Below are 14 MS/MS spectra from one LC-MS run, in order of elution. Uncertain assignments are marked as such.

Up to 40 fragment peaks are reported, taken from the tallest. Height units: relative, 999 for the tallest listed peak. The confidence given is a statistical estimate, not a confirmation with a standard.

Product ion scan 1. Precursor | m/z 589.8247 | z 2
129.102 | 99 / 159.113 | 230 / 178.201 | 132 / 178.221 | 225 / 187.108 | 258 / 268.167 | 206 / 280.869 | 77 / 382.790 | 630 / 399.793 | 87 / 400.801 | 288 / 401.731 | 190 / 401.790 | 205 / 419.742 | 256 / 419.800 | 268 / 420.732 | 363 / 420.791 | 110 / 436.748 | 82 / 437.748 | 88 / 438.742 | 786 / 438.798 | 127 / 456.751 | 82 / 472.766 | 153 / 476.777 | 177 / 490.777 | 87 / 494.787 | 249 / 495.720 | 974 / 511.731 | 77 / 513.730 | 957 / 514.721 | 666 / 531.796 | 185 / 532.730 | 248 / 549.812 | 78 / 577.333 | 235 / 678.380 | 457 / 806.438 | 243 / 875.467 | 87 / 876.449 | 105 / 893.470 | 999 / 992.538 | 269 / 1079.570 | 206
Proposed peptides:
- VSVSQTSTLTR (99%)
Modified residues: none
Theoretical neutral mass: 1177.6303 Da
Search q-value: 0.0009
Order not shown by the fragments: S7-R11
What each peak is: 159.113 is a2; 187.108 is b2; 268.167 is b3-H2O; 577.333 is y5; 678.380 is y6; 806.438 is y7; 875.467 is y8-H2O; 876.449 is y8-NH3; 893.470 is y8; 992.538 is y9; 1079.570 is y10

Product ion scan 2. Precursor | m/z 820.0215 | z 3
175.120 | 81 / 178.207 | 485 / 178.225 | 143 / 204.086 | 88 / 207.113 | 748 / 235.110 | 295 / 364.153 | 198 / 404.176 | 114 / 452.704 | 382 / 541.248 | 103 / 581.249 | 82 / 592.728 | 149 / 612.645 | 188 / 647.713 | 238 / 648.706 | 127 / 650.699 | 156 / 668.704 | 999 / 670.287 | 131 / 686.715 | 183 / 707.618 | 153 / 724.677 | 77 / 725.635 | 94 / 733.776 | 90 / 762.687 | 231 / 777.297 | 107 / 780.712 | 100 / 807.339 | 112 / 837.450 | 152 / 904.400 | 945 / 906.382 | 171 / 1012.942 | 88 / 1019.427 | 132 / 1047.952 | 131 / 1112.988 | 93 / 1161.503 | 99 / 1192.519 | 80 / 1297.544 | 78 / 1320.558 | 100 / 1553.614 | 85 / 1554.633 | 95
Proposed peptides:
- AYEATLEKC[+57.0215]C[+57.0215]AAADPHEC[+57.0215]YAK (90%)
Modified residues: carbamidomethylation on C9, carbamidomethylation on C10 and carbamidomethylation on C18
Theoretical neutral mass: 2457.0399 Da
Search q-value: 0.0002
Order not shown by the fragments: A1-Y2, A4-A11, C18-K21
What each peak is: 207.113 is a2; 235.110 is b2; 364.153 is b3; 404.176 is y6^2; 452.704 is y7^2; 541.248 is y4; 581.249 is y10^2; 670.287 is y5; 807.339 is y6; 904.400 is y7; 1019.427 is y8; 1047.952 is y18^2; 1161.503 is y10; 1297.544 is b11; 1554.633 is b14

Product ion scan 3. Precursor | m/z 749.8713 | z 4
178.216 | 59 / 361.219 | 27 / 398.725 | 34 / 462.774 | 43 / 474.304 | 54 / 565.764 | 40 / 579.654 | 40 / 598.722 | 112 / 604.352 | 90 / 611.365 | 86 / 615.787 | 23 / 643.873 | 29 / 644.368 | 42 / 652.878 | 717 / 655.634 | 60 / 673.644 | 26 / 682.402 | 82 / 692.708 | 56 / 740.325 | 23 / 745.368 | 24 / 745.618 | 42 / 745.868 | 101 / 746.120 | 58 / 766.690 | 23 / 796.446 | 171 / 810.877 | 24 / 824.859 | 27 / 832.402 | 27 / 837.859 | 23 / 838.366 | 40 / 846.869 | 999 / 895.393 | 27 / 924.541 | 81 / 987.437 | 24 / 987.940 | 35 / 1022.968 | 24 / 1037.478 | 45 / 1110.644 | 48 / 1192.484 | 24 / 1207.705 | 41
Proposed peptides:
- WTGRPTC[+57.0215]RDTSC[+57.0215]VDPPSVKNAHIVSR (90%)
Modified residues: carbamidomethylation on C7 and carbamidomethylation on C12
Theoretical neutral mass: 2995.4505 Da
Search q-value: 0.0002
Order not shown by the fragments: W1-D9, T10-D14, V24-R26
What each peak is: 361.219 is y3; 398.725 is y7^2; 462.774 is y8^2; 474.304 is y4; 565.764 is b9^2; 604.352 is y11^2; 611.365 is y5; 643.873 is y12-H2O^2; 644.368 is y12-NH3^2; 652.878 is y12^2; 682.402 is y6; 745.368 is p-H2O^4; 745.618 is p-NH3^4; 745.868 is p-NH3^4 13C; 746.120 is p-NH3^4 13C2; 796.446 is y7; 837.859 is b14-H2O^2; 838.366 is b14-H2O^2 13C; 846.869 is b14^2; 895.393 is b15^2; 924.541 is y8; 987.437 is b17^2; 987.940 is b17^2 13C; 1110.644 is y10; 1207.705 is y11

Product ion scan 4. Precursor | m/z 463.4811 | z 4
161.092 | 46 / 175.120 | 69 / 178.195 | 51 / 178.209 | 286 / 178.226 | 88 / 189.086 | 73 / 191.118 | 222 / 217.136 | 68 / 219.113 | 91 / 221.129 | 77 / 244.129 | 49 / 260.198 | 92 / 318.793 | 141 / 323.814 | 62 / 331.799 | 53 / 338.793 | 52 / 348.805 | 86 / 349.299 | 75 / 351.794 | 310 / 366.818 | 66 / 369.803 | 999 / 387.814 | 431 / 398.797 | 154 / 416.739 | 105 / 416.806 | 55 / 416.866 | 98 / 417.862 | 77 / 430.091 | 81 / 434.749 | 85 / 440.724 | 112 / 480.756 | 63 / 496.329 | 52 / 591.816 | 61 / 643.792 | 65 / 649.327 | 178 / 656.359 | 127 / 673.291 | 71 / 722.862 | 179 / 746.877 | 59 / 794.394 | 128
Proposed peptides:
- FASTFDKNFHC[+57.0215]HVLK (99%)
Modified residues: carbamidomethylation on C11
Theoretical neutral mass: 1849.8934 Da
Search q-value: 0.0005
Order not shown by the fragments: F1-A2, S3-T4, K7-H10, H12-V13, L14-K15
What each peak is: 191.118 is a2; 219.113 is b2; 260.198 is y2; 496.329 is y4; 591.816 is y9^2; 649.327 is y10^2; 656.359 is y5; 722.862 is y11^2

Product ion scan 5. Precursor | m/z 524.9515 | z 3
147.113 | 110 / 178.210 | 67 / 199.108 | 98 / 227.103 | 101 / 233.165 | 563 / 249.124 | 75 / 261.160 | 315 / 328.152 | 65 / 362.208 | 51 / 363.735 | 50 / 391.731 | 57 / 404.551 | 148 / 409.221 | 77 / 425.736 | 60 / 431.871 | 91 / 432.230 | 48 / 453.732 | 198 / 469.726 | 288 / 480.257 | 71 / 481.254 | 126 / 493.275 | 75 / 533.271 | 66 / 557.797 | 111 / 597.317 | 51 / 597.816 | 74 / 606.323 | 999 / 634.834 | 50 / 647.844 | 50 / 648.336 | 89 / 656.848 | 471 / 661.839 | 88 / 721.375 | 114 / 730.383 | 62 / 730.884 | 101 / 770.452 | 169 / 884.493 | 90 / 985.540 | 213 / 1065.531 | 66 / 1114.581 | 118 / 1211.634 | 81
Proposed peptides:
- IFTPETNPRAGLEK (99%)
Modified residues: none
Theoretical neutral mass: 1571.8308 Da
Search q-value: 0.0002
Order not shown by the fragments: P8-E13
What each peak is: 147.113 is y1; 199.108 is int TP; 227.103 is int PE; 233.165 is a2; 249.124 is int FT; 261.160 is b2; 328.152 is int TPE; 362.208 is b3; 404.551 is y11^3; 493.275 is y9^2; 557.797 is y10^2; 597.317 is y11-H2O^2; 597.816 is y11-NH3^2; 606.323 is y11^2; 647.844 is y12-H2O^2; 648.336 is y12-NH3^2; 656.848 is y12^2; 721.375 is y13-H2O^2; 730.383 is y13^2; 730.884 is y13^2 13C; 770.452 is y7; 884.493 is y8; 985.540 is y9; 1114.581 is y10; 1211.634 is y11

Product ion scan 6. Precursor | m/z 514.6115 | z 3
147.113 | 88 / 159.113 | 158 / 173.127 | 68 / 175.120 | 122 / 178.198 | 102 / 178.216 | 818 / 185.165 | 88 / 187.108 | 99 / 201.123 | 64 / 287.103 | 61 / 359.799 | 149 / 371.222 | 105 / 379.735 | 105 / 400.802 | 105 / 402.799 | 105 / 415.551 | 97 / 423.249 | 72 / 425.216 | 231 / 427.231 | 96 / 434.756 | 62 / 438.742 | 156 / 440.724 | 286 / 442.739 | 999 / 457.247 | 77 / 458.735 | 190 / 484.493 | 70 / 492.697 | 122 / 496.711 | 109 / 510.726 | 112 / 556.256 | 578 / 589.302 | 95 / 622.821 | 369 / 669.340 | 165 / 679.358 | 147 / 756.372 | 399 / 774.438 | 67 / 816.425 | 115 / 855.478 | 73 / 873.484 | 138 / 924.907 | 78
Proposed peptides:
- KLKEGMVSIMSYR (90%)
Modified residues: none
Theoretical neutral mass: 1540.8106 Da
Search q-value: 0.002
Order not shown by the fragments: K1-V7, S11-Y12
What each peak is: 175.120 is y1; 425.216 is y3; 556.256 is y4; 669.340 is y5; 756.372 is y6; 855.478 is b8-H2O; 873.484 is b8

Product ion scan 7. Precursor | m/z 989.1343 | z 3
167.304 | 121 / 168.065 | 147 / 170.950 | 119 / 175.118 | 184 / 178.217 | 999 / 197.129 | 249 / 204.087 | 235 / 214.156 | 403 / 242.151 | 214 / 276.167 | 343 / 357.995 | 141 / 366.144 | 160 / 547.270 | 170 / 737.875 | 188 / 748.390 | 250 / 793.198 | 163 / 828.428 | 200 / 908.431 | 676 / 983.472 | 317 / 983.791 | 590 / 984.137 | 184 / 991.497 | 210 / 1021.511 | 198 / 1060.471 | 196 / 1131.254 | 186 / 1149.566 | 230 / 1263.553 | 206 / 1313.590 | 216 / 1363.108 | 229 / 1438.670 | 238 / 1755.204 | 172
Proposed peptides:
- QIVVDKYYQENFC[+57.0215]EQIC[+57.0215]SKQETR (90%)
Modified residues: carbamidomethylation on C13 and carbamidomethylation on C17
Theoretical neutral mass: 2964.3746 Da
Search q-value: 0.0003
Order not shown by the fragments: Q1-I2, D5-Y7, Y8-F12, C13-E14, S18-E21
What each peak is: 175.118 is y1; 214.156 is a2; 242.151 is b2; 276.167 is y2; 748.390 is y6; 908.431 is y7; 983.472 is p-NH3^3; 1021.511 is y8; 1060.471 is y16^2; 1149.566 is y9; 1263.553 is y19^2; 1438.670 is y11

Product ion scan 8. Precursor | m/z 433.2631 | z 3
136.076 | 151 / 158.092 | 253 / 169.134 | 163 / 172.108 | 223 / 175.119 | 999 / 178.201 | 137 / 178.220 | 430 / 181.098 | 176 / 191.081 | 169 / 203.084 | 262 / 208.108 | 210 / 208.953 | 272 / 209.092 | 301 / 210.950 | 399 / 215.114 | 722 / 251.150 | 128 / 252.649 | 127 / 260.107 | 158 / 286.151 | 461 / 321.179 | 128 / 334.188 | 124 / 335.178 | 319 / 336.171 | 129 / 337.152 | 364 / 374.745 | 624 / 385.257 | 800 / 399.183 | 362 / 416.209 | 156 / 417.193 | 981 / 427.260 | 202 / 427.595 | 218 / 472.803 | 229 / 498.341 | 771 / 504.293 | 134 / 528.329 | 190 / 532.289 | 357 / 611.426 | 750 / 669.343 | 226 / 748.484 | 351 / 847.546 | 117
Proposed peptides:
- QPQPVHLLPLR (99%)
Modified residues: none
Theoretical neutral mass: 1296.7666 Da
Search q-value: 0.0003
Order not shown by the fragments: Q1-Q3, P9-L10
What each peak is: 158.092 is y1-NH3; 175.119 is y1; 208.108 is b2-H2O; 209.092 is b2-NH3; 251.150 is int HL; 334.188 is int PVH; 335.178 is b6-H2O^2; 336.171 is b3-H2O; 337.152 is b3-NH3; 374.745 is y6^2; 385.257 is y3; 427.260 is p-H2O^3; 427.595 is p-H2O^3 13C; 472.803 is y8^2; 498.341 is y4; 532.289 is b5-H2O; 611.426 is y5; 669.343 is b6-H2O; 748.484 is y6; 847.546 is y7

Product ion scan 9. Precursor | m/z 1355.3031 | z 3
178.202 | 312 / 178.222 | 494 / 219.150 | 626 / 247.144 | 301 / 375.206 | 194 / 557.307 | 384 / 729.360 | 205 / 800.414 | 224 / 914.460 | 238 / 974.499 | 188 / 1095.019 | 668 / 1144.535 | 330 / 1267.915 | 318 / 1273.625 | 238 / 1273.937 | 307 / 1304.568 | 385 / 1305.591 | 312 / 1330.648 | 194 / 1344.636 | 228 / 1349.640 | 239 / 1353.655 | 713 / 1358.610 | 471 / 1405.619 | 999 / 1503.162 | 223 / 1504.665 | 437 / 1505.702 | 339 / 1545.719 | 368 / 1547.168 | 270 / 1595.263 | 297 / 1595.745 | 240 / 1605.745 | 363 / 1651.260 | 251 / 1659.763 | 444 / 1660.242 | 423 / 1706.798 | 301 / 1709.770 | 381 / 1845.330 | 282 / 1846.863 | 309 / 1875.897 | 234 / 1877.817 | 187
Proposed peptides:
- FVQGNTVEVSC[+57.0215]HPGYSLPKEQTTVTC[+57.0215]TENGWSPTPR (90%)
Modified residues: carbamidomethylation on C11 and carbamidomethylation on C26
Theoretical neutral mass: 4062.8840 Da
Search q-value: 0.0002
Order not shown by the fragments: F1-V2, G4-V7, S10-H12, P13-L17, P18-Q21, T27-E28, G30-W31, S32-R36
What each peak is: 219.150 is a2; 247.144 is b2; 375.206 is b3; 557.307 is y5; 729.360 is b7-NH3; 800.414 is y7; 914.460 is y8; 974.499 is b9; 1095.019 is y19^2; 1144.535 is y10; 1304.568 is y11; 1344.636 is y24-H2O^2; 1349.640 is p-NH3^3; 1353.655 is y24^2; 1358.610 is b12; 1405.619 is y12; 1504.665 is y13; 1545.719 is y27^2; 1595.263 is y28^2; 1605.745 is y14; 1651.260 is y29-NH3^2; 1659.763 is y29^2; 1706.798 is y15; 1845.330 is y33^2; 1875.897 is b17

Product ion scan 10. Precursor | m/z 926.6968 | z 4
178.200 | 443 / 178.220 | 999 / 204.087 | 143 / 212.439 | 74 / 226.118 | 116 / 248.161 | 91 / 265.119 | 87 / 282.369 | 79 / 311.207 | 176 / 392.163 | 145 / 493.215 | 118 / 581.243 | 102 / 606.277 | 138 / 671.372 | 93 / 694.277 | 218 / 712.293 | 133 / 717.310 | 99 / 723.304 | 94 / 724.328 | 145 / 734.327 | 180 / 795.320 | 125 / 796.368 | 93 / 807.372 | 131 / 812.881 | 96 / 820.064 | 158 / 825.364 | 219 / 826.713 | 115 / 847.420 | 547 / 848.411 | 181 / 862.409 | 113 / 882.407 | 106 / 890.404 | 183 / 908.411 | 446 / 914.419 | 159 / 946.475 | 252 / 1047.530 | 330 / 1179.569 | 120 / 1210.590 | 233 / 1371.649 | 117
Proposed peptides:
- APGIWLLHC[+57.0215]HVTDHIHAGM[+15.9949]ETTYTVLQNEDTK (90%)
Modified residues: carbamidomethylation on C9 and oxidation on M19
Theoretical neutral mass: 3702.7559 Da
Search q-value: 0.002
Order not shown by the fragments: A1-G3, I4-V11, T12-T22, N28-D30, T31-K32
What each peak is: 226.118 is b3; 248.161 is y2; 606.277 is y5; 717.310 is y6-NH3; 734.327 is y6; 807.372 is y21^3; 847.420 is y7; 946.475 is y8; 1047.530 is y9; 1210.590 is y10

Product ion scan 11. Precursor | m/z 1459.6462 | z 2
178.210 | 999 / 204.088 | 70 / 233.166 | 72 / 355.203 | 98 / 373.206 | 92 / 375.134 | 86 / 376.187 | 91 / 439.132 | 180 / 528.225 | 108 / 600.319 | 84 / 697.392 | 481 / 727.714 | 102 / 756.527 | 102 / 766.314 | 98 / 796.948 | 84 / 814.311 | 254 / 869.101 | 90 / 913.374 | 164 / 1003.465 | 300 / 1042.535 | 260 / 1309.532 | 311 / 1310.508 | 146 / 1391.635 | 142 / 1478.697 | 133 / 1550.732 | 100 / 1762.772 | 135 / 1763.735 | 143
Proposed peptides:
- LFDYC[+57.0215]DVPQC[+57.0215]AASSFDC[+57.0215]GKPQVEPK (90%)
Modified residues: carbamidomethylation on C5, carbamidomethylation on C10 and carbamidomethylation on C17
Theoretical neutral mass: 2917.2721 Da
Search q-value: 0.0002
Order not shown by the fragments: L1-D3, Y4-D6, P8-A12, S14-D16, C17-K19, P20-V22, E23-K25
What each peak is: 233.166 is a2; 355.203 is y3-H2O; 373.206 is y3; 375.134 is int C[+57.0215]DV; 376.187 is b3; 439.132 is int DYC[+57.0215]; 528.225 is int PQC[+57.0215]AA; 697.392 is y6; 814.311 is b6; 913.374 is b7; 1003.465 is y18^2; 1042.535 is y9; 1391.635 is y12; 1478.697 is y13; 1762.772 is y16-H2O

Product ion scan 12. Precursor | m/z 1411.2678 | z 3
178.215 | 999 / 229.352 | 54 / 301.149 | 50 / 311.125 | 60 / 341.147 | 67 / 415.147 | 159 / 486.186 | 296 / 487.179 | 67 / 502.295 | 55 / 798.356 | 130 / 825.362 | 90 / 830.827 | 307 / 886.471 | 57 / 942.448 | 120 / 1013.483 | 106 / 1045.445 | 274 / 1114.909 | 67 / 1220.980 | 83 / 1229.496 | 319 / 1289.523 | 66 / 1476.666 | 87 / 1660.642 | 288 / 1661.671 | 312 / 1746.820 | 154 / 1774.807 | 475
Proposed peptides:
- [-17.0265]-QSTDAYPDLRSC[+57.0215]VNAIPDQC[+57.0215]SPLPC[+57.0215]NEDGYMSC[+57.0215]KDGK (60%)
- something unlisted (40%)
What each peak is: 301.149 is y3-H2O; 341.147 is int PDQ; 415.147 is b4; 486.186 is b5; 825.362 is y7; 830.827 is y14^2; 1045.445 is y9; 1220.980 is y21-NH3^2; 1229.496 is y21^2; 1289.523 is y11; 1476.666 is b13; 1660.642 is y14; 1746.820 is a16; 1774.807 is b16

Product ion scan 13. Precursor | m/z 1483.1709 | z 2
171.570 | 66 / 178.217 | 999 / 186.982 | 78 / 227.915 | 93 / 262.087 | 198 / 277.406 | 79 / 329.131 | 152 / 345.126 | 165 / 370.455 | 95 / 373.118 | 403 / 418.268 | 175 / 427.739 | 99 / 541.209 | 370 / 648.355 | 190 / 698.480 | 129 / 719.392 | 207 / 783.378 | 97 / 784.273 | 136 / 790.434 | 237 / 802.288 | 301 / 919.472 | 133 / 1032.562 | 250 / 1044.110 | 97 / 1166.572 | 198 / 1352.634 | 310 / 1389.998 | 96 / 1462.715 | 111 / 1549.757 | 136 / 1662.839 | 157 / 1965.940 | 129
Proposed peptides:
- TC[+57.0215]PDC[+57.0215]PAPTSTDLSSDEVLEAATESLAK (90%)
Modified residues: carbamidomethylation on C2 and carbamidomethylation on C5
Theoretical neutral mass: 2964.3216 Da
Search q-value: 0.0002
Order not shown by the fragments: T1-C2, P3-C5, P6-A7, P8-T9, S10-D12, S15-V18, T23-E24, S25-K28
What each peak is: 262.087 is b2; 373.118 is int C[+57.0215]PD; 418.268 is y4; 541.209 is int PDC[+57.0215]PA; 648.355 is y6; 719.392 is y7; 784.273 is b7-H2O; 790.434 is y8; 802.288 is b7; 919.472 is y9; 1032.562 is y10; 1166.572 is y23^2; 1352.634 is y26^2; 1462.715 is y14; 1549.757 is y15; 1662.839 is y16; 1965.940 is y19

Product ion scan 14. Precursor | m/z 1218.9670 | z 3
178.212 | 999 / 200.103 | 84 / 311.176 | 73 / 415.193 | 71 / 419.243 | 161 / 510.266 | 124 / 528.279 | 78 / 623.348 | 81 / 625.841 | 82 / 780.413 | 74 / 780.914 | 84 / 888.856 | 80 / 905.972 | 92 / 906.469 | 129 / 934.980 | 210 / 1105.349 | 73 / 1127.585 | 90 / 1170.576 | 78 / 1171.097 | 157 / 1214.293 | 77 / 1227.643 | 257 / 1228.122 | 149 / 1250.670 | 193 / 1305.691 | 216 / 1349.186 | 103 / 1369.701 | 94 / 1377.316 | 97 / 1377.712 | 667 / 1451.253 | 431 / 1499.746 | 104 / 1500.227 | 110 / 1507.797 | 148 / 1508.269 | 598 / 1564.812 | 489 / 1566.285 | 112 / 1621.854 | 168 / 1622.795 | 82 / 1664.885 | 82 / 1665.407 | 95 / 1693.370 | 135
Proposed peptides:
- AGAAGSLLNFGSGVLSSGQLGPPGPPDAPDRAALHPFR (60%)
- something unlisted (40%)
What each peak is: 200.103 is b3; 415.193 is b6; 419.243 is y3; 510.266 is b7-H2O; 528.279 is b7; 623.348 is b8-H2O; 625.841 is y11^2; 780.413 is y14^2; 780.914 is y14^2 13C; 905.972 is y17^2; 906.469 is y17^2 13C; 1170.576 is y23^2; 1250.670 is y11

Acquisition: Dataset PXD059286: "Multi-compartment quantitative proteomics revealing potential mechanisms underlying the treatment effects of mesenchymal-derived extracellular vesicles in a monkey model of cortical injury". Taxon: Macaca mulatta. High Select depletion of abundant plasma proteins, detergent-cocktail extraction, precipitation and on-pellet trypsin digestion (SEPOD); nano-LC on 65 cm CSH C18 column, 180 min gradient, Orbitrap Fusion Lumos DDA, 240k MS1, HCD MS2 in Orbitrap. The sample: material: depleted plasma; health: cortical injury of primary motor cortex; time: 14 days after injury (before second infusion). The peptides result from digestion with trypsin. Recorded with HCD fragmentation (instrument: Orbitrap Fusion Lumos).